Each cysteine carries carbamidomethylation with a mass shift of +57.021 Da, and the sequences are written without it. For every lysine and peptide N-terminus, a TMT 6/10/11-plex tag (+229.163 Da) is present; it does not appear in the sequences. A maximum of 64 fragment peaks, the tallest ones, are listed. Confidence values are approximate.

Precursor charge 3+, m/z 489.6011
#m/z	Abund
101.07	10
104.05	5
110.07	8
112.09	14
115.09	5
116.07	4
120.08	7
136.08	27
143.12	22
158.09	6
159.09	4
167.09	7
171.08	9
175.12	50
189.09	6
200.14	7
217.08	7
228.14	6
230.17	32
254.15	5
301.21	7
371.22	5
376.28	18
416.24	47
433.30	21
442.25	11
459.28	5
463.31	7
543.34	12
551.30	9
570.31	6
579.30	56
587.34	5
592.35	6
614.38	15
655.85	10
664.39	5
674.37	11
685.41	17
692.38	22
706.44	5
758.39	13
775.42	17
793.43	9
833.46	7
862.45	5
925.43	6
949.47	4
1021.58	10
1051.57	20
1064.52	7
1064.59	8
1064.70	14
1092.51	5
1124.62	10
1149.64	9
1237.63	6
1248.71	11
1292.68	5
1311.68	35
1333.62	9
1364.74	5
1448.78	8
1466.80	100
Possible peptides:
1) ADYLTSQAGRR [0.99]
Molecular formula: C59[13C]4H104N19[15N]O20; Monoisotopic mass: 1465.7840 Da; Precursor mass error: -1.7 ppm; Matched intensity: 58%; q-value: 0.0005; Organism: Cupriavidus necator; Neutral mass: 1465.781 Da
Fragment annotation:
101.07,Q immonium
112.09,R-NH3 immonium
136.08,Y immonium
158.09,y1-NH3
175.12,y1
230.17,tag ion
301.21,b1
371.22,y3-NH3
416.24,b2
442.25,y4-NH3
459.28,y4
551.30,a3
570.31,y5-NH3
579.30,b3
587.34,y5
664.39,a4
674.37,y6
692.38,b4
758.39,y7-NH3
775.42,y7
793.43,b5
862.45,b6-H2O
1051.57,y9
1292.68,b10
1466.80,precursor

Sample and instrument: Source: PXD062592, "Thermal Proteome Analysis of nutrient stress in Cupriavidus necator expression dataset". Organism of origin: Cupriavidus necator H16. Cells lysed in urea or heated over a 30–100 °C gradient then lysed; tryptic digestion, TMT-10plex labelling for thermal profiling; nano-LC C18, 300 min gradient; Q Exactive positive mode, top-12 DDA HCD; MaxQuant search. Conditions of this sample: strain: H16; material: cells. The proteins underwent trypsin digestion. Acquisition was done on Q Exactive. Peaks come from MaxQuant's processed lists, in which most multiply charged fragments are given as 1+.